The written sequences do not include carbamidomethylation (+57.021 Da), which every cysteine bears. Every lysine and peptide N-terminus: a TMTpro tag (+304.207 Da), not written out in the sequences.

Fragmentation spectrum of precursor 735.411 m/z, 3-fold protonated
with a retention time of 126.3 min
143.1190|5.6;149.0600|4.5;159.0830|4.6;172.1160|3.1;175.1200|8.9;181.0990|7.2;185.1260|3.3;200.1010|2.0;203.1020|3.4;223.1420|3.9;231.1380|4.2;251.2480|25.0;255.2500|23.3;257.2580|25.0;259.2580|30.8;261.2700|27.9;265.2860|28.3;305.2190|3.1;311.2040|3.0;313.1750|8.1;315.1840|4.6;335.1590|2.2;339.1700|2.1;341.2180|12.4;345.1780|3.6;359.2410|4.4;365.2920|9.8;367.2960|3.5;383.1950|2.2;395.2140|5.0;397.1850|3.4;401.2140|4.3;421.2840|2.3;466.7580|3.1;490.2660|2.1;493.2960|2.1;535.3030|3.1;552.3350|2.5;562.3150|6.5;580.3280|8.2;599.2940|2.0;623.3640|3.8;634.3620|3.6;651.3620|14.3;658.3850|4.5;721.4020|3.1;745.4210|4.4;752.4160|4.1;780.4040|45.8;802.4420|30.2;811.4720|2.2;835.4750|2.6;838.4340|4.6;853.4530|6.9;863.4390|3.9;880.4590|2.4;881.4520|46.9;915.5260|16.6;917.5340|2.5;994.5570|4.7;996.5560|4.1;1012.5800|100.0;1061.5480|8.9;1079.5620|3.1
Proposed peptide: TSSAETPTIPLGSAVEAIR [99%]
Monoisotopic mass: 2203.2021 Da | Explained intensity: 50% | Cleavages seen: 13 of 18 | Neutral mass: 2203.211 Da
Peak assignments:
143.1190|5.6 unassigned;149.0600|4.5 unassigned;159.0830|4.6 unassigned;172.1160|3.1 unassigned;175.1200|8.9 y(1);181.0990|7.2 unassigned;185.1260|3.3 unassigned;200.1010|2.0 unassigned;203.1020|3.4 unassigned;223.1420|3.9 unassigned;231.1380|4.2 unassigned;251.2480|25.0 unassigned;255.2500|23.3 unassigned;257.2580|25.0 unassigned;259.2580|30.8 unassigned;261.2700|27.9 unassigned;265.2860|28.3 unassigned;305.2190|3.1 unassigned;311.2040|3.0 unassigned;313.1750|8.1 unassigned;315.1840|4.6 unassigned;335.1590|2.2 unassigned;339.1700|2.1 unassigned;341.2180|12.4 unassigned;345.1780|3.6 unassigned;359.2410|4.4 y(3);365.2920|9.8 unassigned;367.2960|3.5 unassigned;383.1950|2.2 unassigned;395.2140|5.0 unassigned;397.1850|3.4 unassigned;401.2140|4.3 unassigned;421.2840|2.3 unassigned;466.7580|3.1 unassigned;490.2660|2.1 unassigned;493.2960|2.1 b(2);535.3030|3.1 unassigned;552.3350|2.5 a(3);562.3150|6.5 b(3)-H2O;580.3280|8.2 b(3);599.2940|2.0 unassigned;623.3640|3.8 unassigned;634.3620|3.6 unassigned;651.3620|14.3 b(4);658.3850|4.5 y(6);721.4020|3.1 unassigned;745.4210|4.4 y(7);752.4160|4.1 a(5);780.4040|45.8 b(5);802.4420|30.2 y(8);811.4720|2.2 unassigned;835.4750|2.6 unassigned;838.4340|4.6 unassigned;853.4530|6.9 unassigned;863.4390|3.9 b(6)-H2O;880.4590|2.4 unassigned;881.4520|46.9 b(6);915.5260|16.6 y(9);917.5340|2.5 unassigned;994.5570|4.7 y(10)-H2O;996.5560|4.1 unassigned;1012.5800|100.0 y(10);1061.5480|8.9 b(8)-H2O;1079.5620|3.1 b(8)

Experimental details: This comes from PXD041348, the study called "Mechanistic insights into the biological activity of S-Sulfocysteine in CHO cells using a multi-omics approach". The sample is from Cricetulus griseus. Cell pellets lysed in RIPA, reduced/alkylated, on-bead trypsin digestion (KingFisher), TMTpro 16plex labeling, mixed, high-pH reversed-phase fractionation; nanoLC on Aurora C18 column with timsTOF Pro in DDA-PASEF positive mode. Sample conditions: run type: fraction series; strain: CHO-K1 GS; material: cells; extract: tryptic peptides, high pH reversed-phase fraction; fraction: fraction 2. Protease: trypsin. Instrument of acquisition: timsTOF Pro.